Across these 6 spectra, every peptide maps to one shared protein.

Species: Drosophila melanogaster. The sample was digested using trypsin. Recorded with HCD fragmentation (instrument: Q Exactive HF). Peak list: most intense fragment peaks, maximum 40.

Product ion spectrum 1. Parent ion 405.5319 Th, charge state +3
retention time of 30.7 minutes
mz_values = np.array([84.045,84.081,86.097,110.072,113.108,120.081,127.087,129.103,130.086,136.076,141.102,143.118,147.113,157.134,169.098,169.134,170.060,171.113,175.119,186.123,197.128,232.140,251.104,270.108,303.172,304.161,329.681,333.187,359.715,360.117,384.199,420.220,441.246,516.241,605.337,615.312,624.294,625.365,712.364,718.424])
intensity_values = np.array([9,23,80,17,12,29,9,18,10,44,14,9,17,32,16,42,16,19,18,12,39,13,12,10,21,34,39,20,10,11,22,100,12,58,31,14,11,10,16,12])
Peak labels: {"86.097": "imm(L/I)", "136.076": "imm(Y)", "175.119": "y1", "232.140": "y2", "270.108": "b3-CH4SO", "303.172": "y5(2+)", "333.187": "y3", "359.715": "y6(2+)", "384.199": "p-CH4SO(3+)", "420.220": "y4", "441.246": "y7(2+)", "605.337": "y5", "718.424": "y6"}
What it could be:
#1 M[Oxidation]ADYLK[Carbamidomethyl]STGR | 90%

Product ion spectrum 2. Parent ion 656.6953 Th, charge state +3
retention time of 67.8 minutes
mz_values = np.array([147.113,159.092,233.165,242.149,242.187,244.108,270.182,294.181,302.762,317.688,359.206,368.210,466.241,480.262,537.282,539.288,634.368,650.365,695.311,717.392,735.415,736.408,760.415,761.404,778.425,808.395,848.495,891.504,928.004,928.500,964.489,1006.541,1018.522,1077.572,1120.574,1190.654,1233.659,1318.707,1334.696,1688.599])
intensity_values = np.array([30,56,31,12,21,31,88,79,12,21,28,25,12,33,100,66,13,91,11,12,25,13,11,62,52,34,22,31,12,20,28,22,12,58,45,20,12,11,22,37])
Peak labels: {"147.113": "y1", "159.092": "imm(W)", "242.149": "internal-LQ", "242.187": "a2", "244.108": "internal-GW", "270.182": "b2", "294.181": "y2", "317.688": "b5(2+)", "359.206": "b6-H2O(2+)", "368.210": "b6(2+)", "466.241": "internal-LNHT", "480.262": "y3", "537.282": "y4", "539.288": "b9(2+)", "634.368": "b5", "650.365": "y5", "717.392": "b6-H2O", "735.415": "b6", "736.408": "b13-NH3(2+)", "761.404": "y6-NH3", "778.425": "y6", "848.495": "b7", "891.504": "y7", "928.004": "y15(2+)", "928.500": "y15(2+) iso1", "1006.541": "y8", "1077.572": "b9", "1120.574": "y9", "1190.654": "b10", "1233.659": "y10", "1318.707": "b11", "1334.696": "y11"}
What it could be:
#1 IK[Formyl]LNHTLNDLQIGWFK | 85%

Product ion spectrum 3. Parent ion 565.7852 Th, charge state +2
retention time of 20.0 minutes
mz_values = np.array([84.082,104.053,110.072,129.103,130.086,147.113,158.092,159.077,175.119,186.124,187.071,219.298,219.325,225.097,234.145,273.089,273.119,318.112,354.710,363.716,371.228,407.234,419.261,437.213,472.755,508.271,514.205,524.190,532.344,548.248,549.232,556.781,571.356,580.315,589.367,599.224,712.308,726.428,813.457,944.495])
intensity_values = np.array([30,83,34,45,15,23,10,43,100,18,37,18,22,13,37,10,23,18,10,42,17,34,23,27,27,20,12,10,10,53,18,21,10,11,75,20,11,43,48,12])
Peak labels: {"84.082": "imm(K-NH3)", "104.053": "imm(M)", "110.072": "imm(H)", "129.103": "y1-H2O", "130.086": "y1-NH3", "147.113": "y1", "159.077": "a2", "187.071": "b2", "225.097": "internal-SH", "234.145": "y2", "318.112": "b3", "354.710": "y6-H2O(2+)", "363.716": "y6(2+)", "407.234": "y7(2+)", "419.261": "y3", "472.755": "y8(2+)", "508.271": "y9(2+)", "524.190": "b5-H2O", "532.344": "y4", "556.781": "p-H2O(2+)", "571.356": "y5-H2O", "589.367": "y5", "599.224": "b6", "712.308": "b7", "726.428": "y6", "813.457": "y7", "944.495": "y8"}
What it could be:
#1 DAMSHGLK[Carbamidomethyl]SK | 90%

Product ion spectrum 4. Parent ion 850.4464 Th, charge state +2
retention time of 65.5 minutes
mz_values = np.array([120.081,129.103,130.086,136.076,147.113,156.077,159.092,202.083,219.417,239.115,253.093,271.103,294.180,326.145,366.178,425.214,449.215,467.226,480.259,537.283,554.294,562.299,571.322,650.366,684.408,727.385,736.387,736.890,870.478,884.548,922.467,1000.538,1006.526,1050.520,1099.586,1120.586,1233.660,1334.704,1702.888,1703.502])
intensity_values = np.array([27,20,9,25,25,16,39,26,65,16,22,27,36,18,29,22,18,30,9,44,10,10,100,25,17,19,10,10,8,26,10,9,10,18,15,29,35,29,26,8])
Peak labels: {"120.081": "imm(F)", "129.103": "y1-H2O", "130.086": "y1-NH3", "147.113": "y1", "159.092": "imm(W)", "239.115": "internal-HT", "253.093": "internal-N[Deamidated]H", "294.180": "y2", "366.178": "b3", "449.215": "b4-H2O", "467.226": "b4", "480.259": "y3", "537.283": "y4", "562.299": "b5-H2O", "650.366": "y5", "727.385": "y12-H2O(2+)", "736.387": "y12(2+)", "736.890": "y12(2+) iso1", "922.467": "b8", "1006.526": "y8", "1050.520": "b9", "1120.586": "y9", "1233.660": "y10", "1334.704": "y11"}
What it could be:
#1 LN[Deamidated]HTLNDLQIGWFK | 95%

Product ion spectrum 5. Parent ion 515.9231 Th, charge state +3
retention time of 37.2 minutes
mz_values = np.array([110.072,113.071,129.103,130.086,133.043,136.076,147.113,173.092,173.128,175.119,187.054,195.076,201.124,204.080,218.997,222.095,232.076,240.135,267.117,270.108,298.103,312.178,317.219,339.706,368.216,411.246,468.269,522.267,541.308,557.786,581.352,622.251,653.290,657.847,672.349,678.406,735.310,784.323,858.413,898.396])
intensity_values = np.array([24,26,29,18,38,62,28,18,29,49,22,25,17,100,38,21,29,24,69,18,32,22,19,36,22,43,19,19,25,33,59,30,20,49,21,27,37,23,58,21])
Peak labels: {"110.072": "imm(H)", "129.103": "y1-H2O", "130.086": "y1-NH3", "133.043": "a1", "147.113": "y1", "204.080": "a2", "232.076": "b2", "317.219": "y3", "522.267": "y9(2+)", "541.308": "y5", "557.786": "y10(2+)", "657.847": "y12(2+)", "672.349": "y6", "858.413": "y8"}
What it could be:
#1 C[Carbamidomethyl]ASIAK[Carbamidomethyl]DAMSHGLK | 90%

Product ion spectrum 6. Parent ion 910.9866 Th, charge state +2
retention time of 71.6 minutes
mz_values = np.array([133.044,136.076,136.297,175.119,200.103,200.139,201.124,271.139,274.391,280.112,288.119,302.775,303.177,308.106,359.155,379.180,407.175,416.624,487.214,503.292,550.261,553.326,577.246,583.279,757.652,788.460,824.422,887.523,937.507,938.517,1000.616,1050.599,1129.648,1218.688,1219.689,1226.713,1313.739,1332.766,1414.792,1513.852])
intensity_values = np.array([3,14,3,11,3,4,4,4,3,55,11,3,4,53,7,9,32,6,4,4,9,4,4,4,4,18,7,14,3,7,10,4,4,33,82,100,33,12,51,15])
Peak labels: {"133.044": "a1", "175.119": "y1", "201.124": "internal-VT", "280.112": "a2", "303.177": "y3", "308.106": "b2", "379.180": "a3", "407.175": "b3", "503.292": "y5", "577.246": "b5-H2O", "788.460": "y8", "887.523": "y9", "1000.616": "y10", "1129.648": "y11", "1226.713": "y12", "1313.739": "y13", "1414.792": "y14", "1513.852": "y15"}
What it could be:
#1 C[Carbamidomethyl]FVTSPELVTALSIAGR | 99%

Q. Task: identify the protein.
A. Aconitate hydratase, mitochondrial (mAcon1, Q9VIE8).

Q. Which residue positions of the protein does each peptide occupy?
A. MADYLKSTGR (310-319), CASIAKDAMSHGLK (404-417), DAMSHGLKSK (410-419), CFVTSPELVTALSIAGR (496-512), IKLNHTLNDLQIGWFK (759-774), LNHTLNDLQIGWFK (761-774).

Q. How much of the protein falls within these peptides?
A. They cover 59 of 787 residues (7%).